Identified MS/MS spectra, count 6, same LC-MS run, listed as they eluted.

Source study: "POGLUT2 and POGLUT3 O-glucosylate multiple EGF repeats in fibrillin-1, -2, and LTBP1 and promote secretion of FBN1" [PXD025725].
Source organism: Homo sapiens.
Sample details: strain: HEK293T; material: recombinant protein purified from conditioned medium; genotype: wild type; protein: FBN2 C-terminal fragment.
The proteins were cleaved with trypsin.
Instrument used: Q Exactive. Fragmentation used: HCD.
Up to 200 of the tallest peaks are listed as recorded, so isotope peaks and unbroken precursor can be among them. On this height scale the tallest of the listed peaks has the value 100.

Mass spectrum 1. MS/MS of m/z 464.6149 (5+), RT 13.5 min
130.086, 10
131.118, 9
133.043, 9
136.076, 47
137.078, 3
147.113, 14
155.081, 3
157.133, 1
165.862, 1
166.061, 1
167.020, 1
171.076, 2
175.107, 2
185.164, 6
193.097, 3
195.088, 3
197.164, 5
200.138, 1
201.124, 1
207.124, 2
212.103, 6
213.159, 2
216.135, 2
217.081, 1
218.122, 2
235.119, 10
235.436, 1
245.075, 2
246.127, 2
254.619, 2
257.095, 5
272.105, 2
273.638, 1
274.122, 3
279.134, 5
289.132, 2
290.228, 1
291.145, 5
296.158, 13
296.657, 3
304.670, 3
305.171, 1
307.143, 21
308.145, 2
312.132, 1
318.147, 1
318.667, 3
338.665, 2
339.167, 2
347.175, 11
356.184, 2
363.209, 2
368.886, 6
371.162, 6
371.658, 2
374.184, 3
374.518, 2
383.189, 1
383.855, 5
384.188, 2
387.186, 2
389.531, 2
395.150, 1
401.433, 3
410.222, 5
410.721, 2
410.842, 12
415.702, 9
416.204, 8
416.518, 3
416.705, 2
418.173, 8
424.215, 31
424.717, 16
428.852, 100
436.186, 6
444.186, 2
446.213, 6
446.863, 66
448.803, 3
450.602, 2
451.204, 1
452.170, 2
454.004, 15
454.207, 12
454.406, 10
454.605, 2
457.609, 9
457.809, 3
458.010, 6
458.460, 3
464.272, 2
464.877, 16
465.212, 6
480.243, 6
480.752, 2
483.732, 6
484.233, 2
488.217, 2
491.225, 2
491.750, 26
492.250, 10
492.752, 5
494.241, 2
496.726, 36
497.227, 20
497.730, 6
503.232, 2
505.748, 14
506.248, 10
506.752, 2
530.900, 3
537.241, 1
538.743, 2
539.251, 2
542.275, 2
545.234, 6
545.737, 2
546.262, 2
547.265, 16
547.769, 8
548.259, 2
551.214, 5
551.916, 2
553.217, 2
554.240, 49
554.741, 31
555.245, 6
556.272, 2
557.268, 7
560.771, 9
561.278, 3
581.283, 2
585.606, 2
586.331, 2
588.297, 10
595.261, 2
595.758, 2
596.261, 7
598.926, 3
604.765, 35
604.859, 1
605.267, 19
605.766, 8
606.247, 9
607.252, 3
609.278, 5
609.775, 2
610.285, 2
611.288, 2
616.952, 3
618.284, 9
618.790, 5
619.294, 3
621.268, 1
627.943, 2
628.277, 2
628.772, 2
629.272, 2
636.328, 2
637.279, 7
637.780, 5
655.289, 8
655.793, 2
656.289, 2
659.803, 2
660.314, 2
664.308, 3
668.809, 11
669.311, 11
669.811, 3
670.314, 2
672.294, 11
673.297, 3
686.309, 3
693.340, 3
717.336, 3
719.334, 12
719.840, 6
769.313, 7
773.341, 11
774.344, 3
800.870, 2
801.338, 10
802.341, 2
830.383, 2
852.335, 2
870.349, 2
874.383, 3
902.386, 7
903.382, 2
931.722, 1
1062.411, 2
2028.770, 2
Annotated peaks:
147.113: y1
307.143: y2
436.186: y3
551.214: y4
496.726: y8(2+)
554.240: y9(2+)
604.765: y10(2+)
655.289: y11(2+)
636.328: b5
318.667: b5(2+)
693.340: b6
347.175: b6(2+)
424.215: b8(2+)
505.748: b9(2+)
556.272: b10(2+)
130.086: y1-17
289.132: y2-18
418.173: y3-18
488.217: y8-17(2+)
545.234: y9-18(2+)
595.758: y10-18(2+)
902.386: y16-17(2+)
193.097: b3-17(2+)
338.665: b6-17(2+)
387.186: b7-17(2+)
415.702: b8-17(2+)
547.265: b10-18(2+)
212.103: int. GPG
318.147: int. PGY
395.150: int. C(+57.02)PH
444.186: int. DGRD
446.213: int. PHGPG
452.170: int. C(+57.02)PHG
609.278: int. PHGPGY
133.043: immonium C(cam)
136.076: immonium Y
137.078: immonium Y isotope
308.145: y2 isotope
416.204: b8-17(2+) isotope
416.705: b8-17(2+) 2nd isotope
424.717: b8(2+) isotope
497.227: y8(2+) isotope
497.730: y8(2+) 2nd isotope
506.248: b9(2+) isotope
506.752: b9(2+) 2nd isotope
545.737: y9-18(2+) isotope
547.769: b10-18(2+) isotope
554.741: y9(2+) isotope
555.245: y9(2+) 2nd isotope
605.267: y10(2+) isotope
605.766: y10(2+) 2nd isotope
610.285: int. PHGPGY isotope
611.288: int. PHGPGY 2nd isotope
655.793: y11(2+) isotope
656.289: y11(2+) 2nd isotope
Proposed peptides:
#1 KIC(+57.02)PHGPGYTTDGRDIDEC(+57.02)K (0.99)
Modified residues: carbamidomethylation on C3 and carbamidomethylation on C19 | Matched intensity: 43% | Cleavages seen: 11 of 19 | Protein: Fibrillin-2 (FBN2, P35556) | Protein positions: 2435-2454 | Residues the ladder does not order: K1-H5, P7-G8, G13-I16

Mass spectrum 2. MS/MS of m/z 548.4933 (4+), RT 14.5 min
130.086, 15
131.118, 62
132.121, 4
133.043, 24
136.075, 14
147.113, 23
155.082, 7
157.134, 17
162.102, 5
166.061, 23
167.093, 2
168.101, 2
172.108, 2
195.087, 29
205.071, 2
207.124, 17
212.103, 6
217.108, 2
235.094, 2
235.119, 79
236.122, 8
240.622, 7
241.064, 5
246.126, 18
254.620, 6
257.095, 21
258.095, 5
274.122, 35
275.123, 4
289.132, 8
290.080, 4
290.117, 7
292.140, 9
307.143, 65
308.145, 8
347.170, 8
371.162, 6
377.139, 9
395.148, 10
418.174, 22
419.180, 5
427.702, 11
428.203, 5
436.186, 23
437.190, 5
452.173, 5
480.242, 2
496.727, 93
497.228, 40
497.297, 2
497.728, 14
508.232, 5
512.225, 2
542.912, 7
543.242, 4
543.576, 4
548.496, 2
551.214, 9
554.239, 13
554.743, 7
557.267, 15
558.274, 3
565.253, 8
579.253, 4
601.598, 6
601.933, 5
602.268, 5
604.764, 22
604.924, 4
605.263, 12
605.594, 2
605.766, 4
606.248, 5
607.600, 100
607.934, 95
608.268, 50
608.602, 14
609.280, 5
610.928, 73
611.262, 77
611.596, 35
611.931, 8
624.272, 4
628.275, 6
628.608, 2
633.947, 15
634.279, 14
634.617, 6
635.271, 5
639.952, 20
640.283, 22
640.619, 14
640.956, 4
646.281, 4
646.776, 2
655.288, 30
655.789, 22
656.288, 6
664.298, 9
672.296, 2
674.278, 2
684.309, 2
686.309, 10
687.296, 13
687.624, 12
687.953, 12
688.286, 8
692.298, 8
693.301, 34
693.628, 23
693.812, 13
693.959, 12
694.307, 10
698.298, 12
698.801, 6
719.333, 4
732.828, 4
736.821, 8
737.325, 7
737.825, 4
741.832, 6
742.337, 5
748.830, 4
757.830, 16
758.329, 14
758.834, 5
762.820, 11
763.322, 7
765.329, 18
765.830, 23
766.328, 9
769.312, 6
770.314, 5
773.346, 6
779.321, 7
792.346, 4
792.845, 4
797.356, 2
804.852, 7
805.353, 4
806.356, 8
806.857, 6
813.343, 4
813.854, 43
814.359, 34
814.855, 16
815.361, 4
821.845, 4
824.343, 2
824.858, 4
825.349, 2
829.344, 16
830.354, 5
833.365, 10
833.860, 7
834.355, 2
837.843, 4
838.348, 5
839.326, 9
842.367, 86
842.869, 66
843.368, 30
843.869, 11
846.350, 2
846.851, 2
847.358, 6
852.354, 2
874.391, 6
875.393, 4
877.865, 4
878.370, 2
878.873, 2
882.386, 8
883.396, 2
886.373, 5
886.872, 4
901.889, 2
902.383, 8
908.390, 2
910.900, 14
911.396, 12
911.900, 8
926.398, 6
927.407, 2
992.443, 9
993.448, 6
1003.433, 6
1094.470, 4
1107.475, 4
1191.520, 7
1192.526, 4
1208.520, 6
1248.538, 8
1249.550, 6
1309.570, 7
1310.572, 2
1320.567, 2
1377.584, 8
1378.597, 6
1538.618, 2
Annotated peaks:
147.113: y1
307.143: y2
436.186: y3
551.214: y4
664.298: y5
779.321: y6
992.443: y8
496.727: y8(2+)
1107.475: y9
554.239: y9(2+)
1208.520: y10
604.764: y10(2+)
1309.570: y11
655.288: y11(2+)
736.821: y12(2+)
765.329: y13(2+)
813.854: y14(2+)
542.912: y14(3+)
842.367: y15(2+)
910.900: y16(2+)
607.600: y16(3+)
639.952: y17(3+)
693.301: y18(3+)
274.122: b2
508.232: b4
254.620: b4(2+)
565.253: b5
719.333: b7
882.386: b8
130.086: y1-17
289.132: y2-18
290.117: y2-17
418.174: y3-18
646.281: y5-18
804.852: y14-18(2+)
833.365: y15-18(2+)
901.889: y16-18(2+)
902.383: y16-17(2+)
246.126: a2
480.242: a4
548.496: parent(4+)
155.082: int. GP
167.093: int. HG-28
195.087: int. HG
207.124: int. PH-28
212.103: int. GPG
235.119: int. PH
290.080: int. EC(+57.02)
292.140: int. PHG
395.148: int. C(+57.02)PH
452.173: int. C(+57.02)PHG
609.280: int. PHGPGY
635.271: int. PGYTTD
133.043: immonium C(cam)
136.075: immonium Y
236.122: int. PH isotope
275.123: b2 isotope
308.145: y2 isotope
419.180: y3-18 isotope
437.190: y3 isotope
497.228: y8(2+) isotope
497.728: y8(2+) 2nd isotope
543.242: y14(3+) isotope
543.576: y14(3+) 2nd isotope
554.743: y9(2+) isotope
605.263: y10(2+) isotope
605.766: y10(2+) 2nd isotope
607.934: y16(3+) isotope
608.268: y16(3+) 2nd isotope
608.602: y16(3+) 3rd isotope
640.283: y17(3+) isotope
640.619: y17(3+) 2nd isotope
640.956: y17(3+) 3rd isotope
655.789: y11(2+) isotope
656.288: y11(2+) 2nd isotope
737.325: y12(2+) isotope
737.825: y12(2+) 2nd isotope
765.830: y13(2+) isotope
766.328: y13(2+) 2nd isotope
805.353: y14-18(2+) isotope
814.359: y14(2+) isotope
814.855: y14(2+) 2nd isotope
815.361: y14(2+) 3rd isotope
833.860: y15-18(2+) isotope
834.355: y15-18(2+) 2nd isotope
842.869: y15(2+) isotope
843.368: y15(2+) 2nd isotope
843.869: y15(2+) 3rd isotope
883.396: b8 isotope
911.396: y16(2+) isotope
911.900: y16(2+) 2nd isotope
993.448: y8 isotope
1310.572: y11 isotope
Proposed peptides:
#1 IC(+57.02)PHGPGYTTDGRDIDEC(+57.02)K (0.99)
Modified residues: carbamidomethylation on C2 and carbamidomethylation on C18 | Matched intensity: 64% | Cleavages seen: 17 of 18 | Protein: Fibrillin-2 (FBN2, P35556) | Protein positions: 2436-2454 | Residues the ladder does not order: G12-R13

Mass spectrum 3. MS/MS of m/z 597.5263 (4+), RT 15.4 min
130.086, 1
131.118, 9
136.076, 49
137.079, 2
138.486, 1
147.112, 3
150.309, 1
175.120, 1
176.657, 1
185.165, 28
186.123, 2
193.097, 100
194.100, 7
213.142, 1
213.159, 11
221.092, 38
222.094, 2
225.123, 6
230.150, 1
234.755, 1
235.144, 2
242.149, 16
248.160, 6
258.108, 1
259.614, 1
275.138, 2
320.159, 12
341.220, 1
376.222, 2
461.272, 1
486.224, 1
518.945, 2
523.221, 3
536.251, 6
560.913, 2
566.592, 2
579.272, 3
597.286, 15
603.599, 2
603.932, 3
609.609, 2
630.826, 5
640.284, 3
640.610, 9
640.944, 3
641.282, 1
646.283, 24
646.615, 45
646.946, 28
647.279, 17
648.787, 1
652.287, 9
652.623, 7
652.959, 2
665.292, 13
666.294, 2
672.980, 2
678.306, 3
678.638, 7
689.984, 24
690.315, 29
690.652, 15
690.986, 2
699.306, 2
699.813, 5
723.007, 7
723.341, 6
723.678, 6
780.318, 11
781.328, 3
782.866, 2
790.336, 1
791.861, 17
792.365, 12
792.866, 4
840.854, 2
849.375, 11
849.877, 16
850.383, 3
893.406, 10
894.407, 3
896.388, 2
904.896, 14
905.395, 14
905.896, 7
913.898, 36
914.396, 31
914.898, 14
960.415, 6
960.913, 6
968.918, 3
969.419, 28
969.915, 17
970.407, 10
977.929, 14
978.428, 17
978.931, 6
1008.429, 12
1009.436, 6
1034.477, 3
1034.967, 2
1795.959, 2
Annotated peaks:
147.112: y1
248.160: y2
376.222: y3
536.251: y4
665.292: y5
780.318: y6
893.406: y7
1008.429: y8
648.787: y10(2+)
699.306: y11(2+)
791.861: y13(2+)
849.375: y14(2+)
566.592: y14(3+)
913.898: y15(2+)
609.609: y15(3+)
977.929: y16(2+)
652.287: y16(3+)
1034.477: y17(2+)
689.984: y17(3+)
723.007: y18(3+)
221.092: b2
320.159: b3
130.086: y1-17
230.150: y2-18
782.866: y13-18(2+)
840.854: y14-17(2+)
904.896: y15-18(2+)
968.918: y16-18(2+)
969.419: y16-17(2+)
193.097: a2
185.165: int. VL-28
186.123: int. GK
213.159: int. VL
242.149: int. LQ
258.108: int. QE
341.220: int. VLQ
136.076: immonium Y
137.079: immonium Y isotope
194.100: a2 isotope
222.094: b2 isotope
652.623: y16(3+) isotope
652.959: y16(3+) 2nd isotope
666.294: y5 isotope
690.315: y17(3+) isotope
690.652: y17(3+) 2nd isotope
690.986: y17(3+) 3rd isotope
723.341: y18(3+) isotope
723.678: y18(3+) 2nd isotope
781.328: y6 isotope
792.365: y13(2+) isotope
792.866: y13(2+) 2nd isotope
849.877: y14(2+) isotope
850.383: y14(2+) 2nd isotope
894.407: y7 isotope
905.395: y15-18(2+) isotope
905.896: y15-18(2+) 2nd isotope
914.396: y15(2+) isotope
914.898: y15(2+) 2nd isotope
969.915: y16-17(2+) isotope
978.428: y16(2+) isotope
978.931: y16(2+) 2nd isotope
1009.436: y8 isotope
Proposed peptides:
#1 GYVLQEDGKTC(+57.02)KDLDEC(+57.02)QTK (0.99)
Modified residues: carbamidomethylation on C11 and carbamidomethylation on C17 | Matched intensity: 75% | Cleavages seen: 16 of 19 | Protein: Fibrillin-2 (FBN2, P35556) | Protein positions: 2520-2539 | Residues the ladder does not order: G1-Y2, G8-K9, C11-K12

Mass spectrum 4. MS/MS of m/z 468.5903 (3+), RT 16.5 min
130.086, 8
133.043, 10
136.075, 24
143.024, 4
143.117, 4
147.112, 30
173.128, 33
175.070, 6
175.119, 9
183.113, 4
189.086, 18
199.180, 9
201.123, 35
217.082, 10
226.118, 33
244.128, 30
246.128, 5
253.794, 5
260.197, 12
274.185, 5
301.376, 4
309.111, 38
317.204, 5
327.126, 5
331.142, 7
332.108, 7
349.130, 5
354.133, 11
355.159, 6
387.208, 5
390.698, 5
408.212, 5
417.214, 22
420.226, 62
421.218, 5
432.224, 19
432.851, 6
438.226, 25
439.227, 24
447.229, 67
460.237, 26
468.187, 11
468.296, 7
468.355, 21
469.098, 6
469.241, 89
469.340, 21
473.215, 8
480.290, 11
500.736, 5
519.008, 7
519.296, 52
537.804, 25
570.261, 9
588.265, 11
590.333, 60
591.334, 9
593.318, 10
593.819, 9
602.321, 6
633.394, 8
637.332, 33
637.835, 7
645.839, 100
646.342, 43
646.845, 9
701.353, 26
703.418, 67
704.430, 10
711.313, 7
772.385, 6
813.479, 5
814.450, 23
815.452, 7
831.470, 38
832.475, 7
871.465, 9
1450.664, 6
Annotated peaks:
147.112: y1
260.197: y2
420.226: y3
519.296: y4
590.333: y5
703.418: y6
831.470: y7
480.290: y8(2+)
537.804: y9(2+)
602.321: y10(2+)
645.839: y11(2+)
201.123: b2
701.353: b6
130.086: y1-17
814.450: y7-17
593.318: y10-18(2+)
637.332: y11-17(2+)
183.113: b2-18
173.128: a2
189.086: int. SE-28
217.082: int. SE
244.128: int. DK
331.142: int. AVC(+57.02)
332.108: int. SED
133.043: immonium C(cam)
591.334: y5 isotope
593.819: y10-18(2+) isotope
637.835: y11-17(2+) isotope
646.342: y11(2+) isotope
646.845: y11(2+) 2nd isotope
815.452: y7-17 isotope
832.475: y7 isotope
Proposed peptides:
#1 ISEDKQLAVC(+57.02)LK (0.99)
Modified residues: carbamidomethylation on C10 | Matched intensity: 56% | Cleavages seen: 11 of 11 | Protein: C1GALT1-specific chaperone 1 (C1GALT1C1, Q96EU7) | Protein positions: 217-228 | Residues the ladder does not order: none

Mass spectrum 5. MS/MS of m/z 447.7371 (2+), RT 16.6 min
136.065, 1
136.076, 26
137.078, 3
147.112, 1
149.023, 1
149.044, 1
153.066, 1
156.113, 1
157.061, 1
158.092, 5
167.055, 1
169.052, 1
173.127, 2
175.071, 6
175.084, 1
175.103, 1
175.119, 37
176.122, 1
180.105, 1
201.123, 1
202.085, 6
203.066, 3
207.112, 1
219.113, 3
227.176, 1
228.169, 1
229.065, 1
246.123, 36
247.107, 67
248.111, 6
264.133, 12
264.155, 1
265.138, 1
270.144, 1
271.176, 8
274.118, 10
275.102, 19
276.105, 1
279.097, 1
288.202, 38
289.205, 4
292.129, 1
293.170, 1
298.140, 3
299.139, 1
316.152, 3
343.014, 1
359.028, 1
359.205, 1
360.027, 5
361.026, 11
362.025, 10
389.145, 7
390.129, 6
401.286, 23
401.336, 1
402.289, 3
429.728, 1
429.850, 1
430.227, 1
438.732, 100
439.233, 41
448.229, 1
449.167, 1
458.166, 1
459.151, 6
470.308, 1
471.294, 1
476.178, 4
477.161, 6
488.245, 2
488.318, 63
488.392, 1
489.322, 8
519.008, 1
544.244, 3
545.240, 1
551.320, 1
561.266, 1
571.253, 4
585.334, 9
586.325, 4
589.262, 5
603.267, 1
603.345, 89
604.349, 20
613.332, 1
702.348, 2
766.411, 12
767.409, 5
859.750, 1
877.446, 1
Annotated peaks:
175.119: y1
288.202: y2
401.286: y3
488.318: y4
603.345: y5
766.411: y6
292.129: b2
158.092: y1-17
271.176: y2-17
470.308: y4-18
471.294: y4-17
585.334: y5-18
586.325: y5-17
293.170: y5-18(2+)
274.118: b2-18
275.102: b2-17
389.145: b3-18
390.129: b3-17
476.178: b4-18
477.161: b4-17
589.262: b5-18
702.348: b6-18
264.133: a2
438.732: parent-18(2+)
173.127: int. SI-28
175.071: int. DS-28
201.123: int. SI
203.066: int. DS
227.176: int. IL
279.097: int. YD
298.140: int. DSI-18
316.152: int. DSI
136.076: immonium Y
137.078: immonium Y isotope
176.122: y1 isotope
265.138: a2 isotope
276.105: b2-17 isotope
289.205: y2 isotope
402.289: y3 isotope
439.233: parent-18(2+) isotope
489.322: y4 isotope
604.349: y5 isotope
767.409: y6 isotope
Proposed peptides:
#1 QYDSILR (0.99)
Modified residues: none | Matched intensity: 75% | Cleavages seen: 6 of 6 | Residues the ladder does not order: none

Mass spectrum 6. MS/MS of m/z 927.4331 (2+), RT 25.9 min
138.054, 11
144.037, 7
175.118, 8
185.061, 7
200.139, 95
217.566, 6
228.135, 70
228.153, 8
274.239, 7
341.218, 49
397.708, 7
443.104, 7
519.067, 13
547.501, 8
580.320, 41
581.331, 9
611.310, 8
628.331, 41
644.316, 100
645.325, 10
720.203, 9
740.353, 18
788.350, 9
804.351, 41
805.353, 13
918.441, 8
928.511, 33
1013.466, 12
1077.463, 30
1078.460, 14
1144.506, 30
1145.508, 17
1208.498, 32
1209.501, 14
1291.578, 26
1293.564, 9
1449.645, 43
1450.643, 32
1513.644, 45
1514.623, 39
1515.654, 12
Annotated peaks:
175.118: y1
644.316: y6
804.351: y7
1077.463: y9
1208.498: y10
1513.644: y13
228.135: b2
341.218: b3
580.320: y6-64
740.353: y7-64
1013.466: y9-64
1144.506: y10-64
1291.578: y11-64
1449.645: y13-64
200.139: a2
918.441: parent-18(2+)
645.325: y6 isotope
805.353: y7 isotope
1078.460: y9 isotope
1145.508: y10-64 isotope
1209.501: y10 isotope
1450.643: y13-64 isotope
Proposed peptides:
#1 NLIGTFMC(+57.02)IC(+57.02)PPGM(+15.99)AR (0.85)
#2 something else (0.15)
Modified residues: carbamidomethylation on C8, carbamidomethylation on C10 and oxidation on M14 | Matched intensity: 75% | Cleavages seen: 7 of 15 | Protein: Fibrillin-2 (FBN2, P35556) | Protein positions: 2314-2329 | Residues the ladder does not order: N1-L2, G4-F6, C8-I9, P11-A15